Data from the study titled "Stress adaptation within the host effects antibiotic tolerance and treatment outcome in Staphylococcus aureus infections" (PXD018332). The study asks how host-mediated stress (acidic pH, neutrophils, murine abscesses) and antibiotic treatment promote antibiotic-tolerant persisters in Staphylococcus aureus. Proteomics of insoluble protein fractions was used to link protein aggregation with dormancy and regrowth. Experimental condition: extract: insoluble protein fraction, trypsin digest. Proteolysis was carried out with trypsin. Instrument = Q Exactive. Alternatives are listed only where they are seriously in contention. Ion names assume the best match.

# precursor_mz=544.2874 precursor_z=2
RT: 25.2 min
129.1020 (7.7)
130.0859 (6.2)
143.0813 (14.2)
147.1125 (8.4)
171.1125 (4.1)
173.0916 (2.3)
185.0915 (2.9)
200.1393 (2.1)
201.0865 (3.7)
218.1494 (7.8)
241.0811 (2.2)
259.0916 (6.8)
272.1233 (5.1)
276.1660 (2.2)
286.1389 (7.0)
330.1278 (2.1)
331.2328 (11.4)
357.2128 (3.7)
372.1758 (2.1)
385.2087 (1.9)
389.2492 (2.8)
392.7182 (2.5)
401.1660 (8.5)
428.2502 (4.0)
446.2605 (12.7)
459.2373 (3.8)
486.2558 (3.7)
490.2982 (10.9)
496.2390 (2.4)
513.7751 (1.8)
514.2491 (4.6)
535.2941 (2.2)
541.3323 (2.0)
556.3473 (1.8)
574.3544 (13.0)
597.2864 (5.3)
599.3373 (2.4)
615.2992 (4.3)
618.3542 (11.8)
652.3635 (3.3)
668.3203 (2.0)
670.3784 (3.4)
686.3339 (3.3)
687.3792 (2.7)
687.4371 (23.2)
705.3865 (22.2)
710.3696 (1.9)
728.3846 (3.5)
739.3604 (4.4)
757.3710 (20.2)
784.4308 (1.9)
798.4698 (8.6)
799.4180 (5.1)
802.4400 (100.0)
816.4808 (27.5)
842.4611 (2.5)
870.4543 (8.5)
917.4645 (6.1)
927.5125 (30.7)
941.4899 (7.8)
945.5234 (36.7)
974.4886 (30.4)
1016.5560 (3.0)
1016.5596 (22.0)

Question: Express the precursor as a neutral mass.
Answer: That works out to 1086.560 Da: (m/z − 1.00728) × 2.

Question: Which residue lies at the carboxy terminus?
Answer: R, arginine.

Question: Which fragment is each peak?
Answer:
171.1125  b2
276.1660  y2
286.1389  b3
389.2492  y3
392.7182  y7-H2O(2+)
459.2373  y8(2+)
490.2982  y4
618.3542  y5
687.3792  y6-H2O
705.3865  y6
784.4308  y7-H2O
802.4400  y7
917.4645  y8
974.4886  y9

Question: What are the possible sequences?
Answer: IGDPSQTITR
Posterior probability: 90%
Other possibilities: none close
Probably mixed in: AAEELKDIAK [z=2] - b2 143.0813, y1 147.1125, y2 218.1494, b3 272.1233, y3 331.2328, b4 401.1660, y4 446.2605, b5 514.2491, y5 574.3544, y6 687.4371, b7 757.3710, y7 816.4808, b8 870.4543, b9 941.4899, y8 945.5234, y9 1016.5596